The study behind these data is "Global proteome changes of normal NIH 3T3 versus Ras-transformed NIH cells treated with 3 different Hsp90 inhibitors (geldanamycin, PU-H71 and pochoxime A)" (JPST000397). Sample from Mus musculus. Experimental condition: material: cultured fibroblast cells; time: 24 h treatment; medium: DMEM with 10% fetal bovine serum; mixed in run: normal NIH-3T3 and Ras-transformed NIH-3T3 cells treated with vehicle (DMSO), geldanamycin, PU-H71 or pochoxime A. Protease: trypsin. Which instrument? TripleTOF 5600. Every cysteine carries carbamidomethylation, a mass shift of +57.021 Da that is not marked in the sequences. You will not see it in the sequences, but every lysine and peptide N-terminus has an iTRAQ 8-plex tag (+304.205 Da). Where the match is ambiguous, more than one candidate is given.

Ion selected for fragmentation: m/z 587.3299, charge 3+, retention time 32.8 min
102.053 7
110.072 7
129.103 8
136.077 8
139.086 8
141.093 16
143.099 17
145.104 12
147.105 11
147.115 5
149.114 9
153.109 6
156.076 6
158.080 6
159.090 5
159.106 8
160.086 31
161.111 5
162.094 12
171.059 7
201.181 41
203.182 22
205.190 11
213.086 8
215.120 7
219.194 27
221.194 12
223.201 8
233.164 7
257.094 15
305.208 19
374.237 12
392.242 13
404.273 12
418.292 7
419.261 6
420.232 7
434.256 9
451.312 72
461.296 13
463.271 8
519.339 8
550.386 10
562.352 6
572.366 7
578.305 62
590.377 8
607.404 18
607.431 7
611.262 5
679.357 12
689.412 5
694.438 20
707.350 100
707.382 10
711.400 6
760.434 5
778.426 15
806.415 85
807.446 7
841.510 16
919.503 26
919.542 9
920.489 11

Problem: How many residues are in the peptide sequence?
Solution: 11 residues.

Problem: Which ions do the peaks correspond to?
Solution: y1 451.312, y2 550.386, y3 607.404, y4 694.438, y5 841.510, b1 392.242, b3 578.305, b4 707.350, b5 806.415, b6 919.503, y3-NH3 590.377, a4 679.357, a5 778.426, imm. E 102.053

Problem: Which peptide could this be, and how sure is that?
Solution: SADEVLFSGVK - 0.90

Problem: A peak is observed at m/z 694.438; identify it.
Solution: The ion y4 gives the peak at m/z 694.438; it corresponds to the last 4 residues (SGVK), charge 1+.